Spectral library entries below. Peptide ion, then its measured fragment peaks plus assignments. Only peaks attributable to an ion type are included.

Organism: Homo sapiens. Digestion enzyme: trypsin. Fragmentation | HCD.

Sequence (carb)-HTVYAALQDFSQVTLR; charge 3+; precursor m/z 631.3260
BEGIN PEAKS
(1093.5583,32) [y(9)]
(1076.5386,17) [y(9)-NH3]
(1042.4929,13) [b(9)]
(965.5018,83) [y(8)]
(948.4799,5) [y(8)-NH3]
(947.4987,5) [y(8)-H2O]
(850.4763,49) [y(7)]
(799.4072,16) [b(7)]
(703.4075,79) [y(6)]
(686.3204,100) [b(6)]
(668.3073,7) [b(6)-H2O]
(616.3789,25) [y(5)]
(615.2866,67) [b(5)]
(599.3528,6) [y(5)-NH3]
(597.2736,4) [b(5)-H2O]
(544.2489,29) [b(4)]
(538.2773,16) [y(9)-H2O++]
(488.3178,36) [y(4)]
(400.2050,6) [b(7)++]
(389.2491,31) [y(3)]
(381.1866,26) [b(3)]
(363.1755,18) [b(3)-H2O]
(357.1743,10) [int LQD]
(343.6615,5) [b(6)++]
(288.2025,10) [y(2)]
(282.1186,15) [b(2)]
(264.1076,7) [b(2)-H2O]
(244.0919,21) [int QD]
(242.1491,11) [int LQ]
(235.1069,12) [int YA]
(216.0974,7) [int SQ]
(181.0733,5) [b(1)]
END PEAKS
Confidence in the match: 0.99